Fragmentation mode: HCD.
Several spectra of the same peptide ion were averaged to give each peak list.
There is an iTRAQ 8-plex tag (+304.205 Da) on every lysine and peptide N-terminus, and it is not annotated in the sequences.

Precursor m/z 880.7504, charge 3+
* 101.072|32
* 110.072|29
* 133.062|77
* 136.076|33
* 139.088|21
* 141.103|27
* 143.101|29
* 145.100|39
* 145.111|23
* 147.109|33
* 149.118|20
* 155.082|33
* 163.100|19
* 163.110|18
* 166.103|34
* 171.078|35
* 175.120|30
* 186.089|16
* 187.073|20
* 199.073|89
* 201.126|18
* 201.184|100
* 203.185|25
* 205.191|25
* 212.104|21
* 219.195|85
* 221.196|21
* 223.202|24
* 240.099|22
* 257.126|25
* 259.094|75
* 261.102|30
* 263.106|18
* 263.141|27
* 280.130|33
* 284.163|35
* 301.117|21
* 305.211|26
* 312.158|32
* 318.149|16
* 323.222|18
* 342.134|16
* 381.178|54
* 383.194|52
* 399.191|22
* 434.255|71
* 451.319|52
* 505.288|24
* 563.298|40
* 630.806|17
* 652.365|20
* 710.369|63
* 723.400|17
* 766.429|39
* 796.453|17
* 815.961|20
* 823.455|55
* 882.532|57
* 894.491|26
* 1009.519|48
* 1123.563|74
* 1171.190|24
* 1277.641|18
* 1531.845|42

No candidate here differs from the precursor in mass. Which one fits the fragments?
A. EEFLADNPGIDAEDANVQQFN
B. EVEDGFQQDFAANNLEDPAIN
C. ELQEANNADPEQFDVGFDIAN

Selected: A, EEFLADNPGIDAEDANVQQFN. Number of matched b and y ions: 10 for A, 2 for B and 2 for C.

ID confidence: 0.99
Peaks accounted for: y1 (133.06) | y2 (280.13) | b1 (434.26) | b2 (563.30) | b3 (710.37) | b4 (823.46) | b5 (894.49) | b6 (1009.52) | b7 (1123.56) | b9 (1277.64) | y2-17 (263.11) | internal ADN (301.12) | internal PGID (383.19) | immonium Q (101.07) | intact tag (305.21)